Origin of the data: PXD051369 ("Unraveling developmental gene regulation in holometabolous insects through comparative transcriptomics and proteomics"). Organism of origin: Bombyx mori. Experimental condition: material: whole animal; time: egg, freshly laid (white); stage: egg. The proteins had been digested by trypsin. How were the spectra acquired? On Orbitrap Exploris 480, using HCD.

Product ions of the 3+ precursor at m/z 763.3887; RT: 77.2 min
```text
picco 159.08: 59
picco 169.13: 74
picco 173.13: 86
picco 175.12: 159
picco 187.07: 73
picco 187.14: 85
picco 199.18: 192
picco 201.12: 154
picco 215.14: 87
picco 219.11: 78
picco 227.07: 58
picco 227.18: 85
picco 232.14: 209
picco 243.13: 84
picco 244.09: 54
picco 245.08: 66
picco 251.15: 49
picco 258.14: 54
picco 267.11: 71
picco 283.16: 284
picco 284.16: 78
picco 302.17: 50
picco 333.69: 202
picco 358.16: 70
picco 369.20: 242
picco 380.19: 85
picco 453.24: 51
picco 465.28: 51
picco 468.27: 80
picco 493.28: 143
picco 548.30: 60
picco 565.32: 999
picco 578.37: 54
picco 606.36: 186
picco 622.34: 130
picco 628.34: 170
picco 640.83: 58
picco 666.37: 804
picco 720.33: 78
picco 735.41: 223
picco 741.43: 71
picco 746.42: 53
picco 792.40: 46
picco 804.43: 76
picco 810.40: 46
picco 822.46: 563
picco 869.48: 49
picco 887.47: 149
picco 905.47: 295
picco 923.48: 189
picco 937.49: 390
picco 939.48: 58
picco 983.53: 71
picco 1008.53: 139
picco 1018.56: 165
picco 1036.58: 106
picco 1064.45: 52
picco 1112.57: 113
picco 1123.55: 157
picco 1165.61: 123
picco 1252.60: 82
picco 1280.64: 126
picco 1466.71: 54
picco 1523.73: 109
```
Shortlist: {"IIEHLESTLEDADGVTPVHGR": "confident"}
Modifications: none
Chemical formula: C98H158N28O35
Theoretical neutral mass: 2287.1444 Da
Precursor error: -0.1 ppm
Share of listed intensity explained: 86%
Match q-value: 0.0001
From protein: 26S proteasome non-ATPase regulatory subunit 13 (693113, Q2F5J1)
Protein positions: 142-162
Taxon: Bombyx mori
Neutral mass: 2287.144 Da
Fragment matches:
159.08,int. DA-CO
173.13,int. VT-CO
175.12,y1
187.07,int. DA
187.14,int. TL-CO
199.18,a2
201.12,int. VT
215.14,int. TL
227.07,int. ED-H2O
227.18,b2
232.14,y2
243.13,int. IE
244.09,int. ADG
245.08,int. ED
251.15,int. HL
258.14,int. GVT
267.11,int. EH
283.16,y5²⁺
284.16,int. STL-H2O
302.17,int. STL
333.69,y6²⁺
358.16,int. LED
369.20,y3
380.19,int. IEH
453.24,b8-H2O²⁺
465.28,a4
468.27,y4
493.28,b4
548.30,y5-NH3
565.32,y5
578.37,a5
606.36,b5
640.83,b11²⁺
666.37,y6
735.41,b6
804.43,b7-H2O
822.46,y8
905.47,b8-H2O
923.48,b8
937.49,y9
1008.53,y10
1018.56,b9-H2O
1036.58,b9
1123.55,y11
1165.61,b10
1252.60,y12
1280.64,b11
1466.71,b13
1523.73,b14